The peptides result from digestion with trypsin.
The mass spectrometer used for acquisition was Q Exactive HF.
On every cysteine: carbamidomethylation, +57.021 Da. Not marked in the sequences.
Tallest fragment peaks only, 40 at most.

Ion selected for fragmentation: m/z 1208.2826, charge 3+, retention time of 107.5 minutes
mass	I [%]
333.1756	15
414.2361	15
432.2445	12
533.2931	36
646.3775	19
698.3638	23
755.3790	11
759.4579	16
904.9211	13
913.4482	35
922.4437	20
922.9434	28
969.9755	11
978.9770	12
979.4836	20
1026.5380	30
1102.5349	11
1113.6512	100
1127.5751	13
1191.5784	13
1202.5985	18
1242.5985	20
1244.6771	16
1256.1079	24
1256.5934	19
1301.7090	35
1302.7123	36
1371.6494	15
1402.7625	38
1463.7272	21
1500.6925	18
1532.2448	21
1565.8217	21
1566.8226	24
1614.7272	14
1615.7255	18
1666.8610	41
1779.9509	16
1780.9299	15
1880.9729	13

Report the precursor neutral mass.
By the relation M = (m/z − 1.00728) × 3, M is 3621.826 Da.

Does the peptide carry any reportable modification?
None.

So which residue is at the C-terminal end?
K (lysine).

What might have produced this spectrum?
LTQAFHGSAITDEENKTITYTGMPSGILLTVEGK
Match confidence: 0.99
Other candidates: nothing close

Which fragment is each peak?
333.1756 is y3, 414.2361 is b4, 432.2445 is y4, 533.2931 is y5, 646.3775 is y6, 698.3638 is b6, 755.3790 is b7, 759.4579 is y7, 913.4482 is b9, 922.4437 is b17^2, 922.9434 is b17^2 13C, 969.9755 is b18-H2O^2, 978.9770 is b18^2, 979.4836 is b18^2 13C, 1026.5380 is b10, 1102.5349 is b20-NH3^2, 1113.6512 is y11, 1127.5751 is b11, 1202.5985 is p-NH3^3, 1242.5985 is b12, 1244.6771 is y12, 1301.7090 is y13, 1302.7123 is y13 13C, 1371.6494 is b13, 1402.7625 is y14, 1500.6925 is b14, 1565.8217 is y15, 1566.8226 is y15 13C, 1614.7272 is b15, 1615.7255 is b15 13C, 1666.8610 is y16, 1779.9509 is y17, 1880.9729 is y18

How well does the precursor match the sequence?
Compared with the calculated m/z (1208.2818), the error amounts to +0.6 ppm.